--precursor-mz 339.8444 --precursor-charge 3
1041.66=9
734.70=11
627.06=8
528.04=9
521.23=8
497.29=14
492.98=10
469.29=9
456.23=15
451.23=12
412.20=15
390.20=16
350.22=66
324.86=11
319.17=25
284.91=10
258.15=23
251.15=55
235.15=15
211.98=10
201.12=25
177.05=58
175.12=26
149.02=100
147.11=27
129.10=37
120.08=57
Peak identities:
- y1 +K, 147.11
- y3 +NE, 390.20
- b2 +IH, 251.15
- b3 +V, 350.22
- b4 +F, 497.29
- y1-H2O, 129.10
- y2-H2O, 258.15
- a4, 469.29
- imm. F, 120.08
Proposed peptides: {"IHVFMNEK": "secure"}
Modifications: none | Calculated mass: 1016.5113 Da | Mass error: +0.0 ppm | Explained intensity: 45% | Bonds covered: 5 of 7 | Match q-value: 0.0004 | Protein match: WD repeat-containing protein 76 (WDR76, Q9H967) | Residues: 617-624 | Precursor neutral mass: 1016.511 Da | Stretches of unproven order: I1-H2, N6-E7

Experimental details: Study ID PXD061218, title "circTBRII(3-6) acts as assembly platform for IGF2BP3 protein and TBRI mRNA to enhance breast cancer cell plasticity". Sample from Homo sapiens. Sample details: strain: MDA-MB-231; material: cell lysate; extract: RNA pull-down with biotinylated antisense probe, on-bead tryptic digest. The protease here was trypsin. Acquisition: HCD on Orbitrap Exploris 480.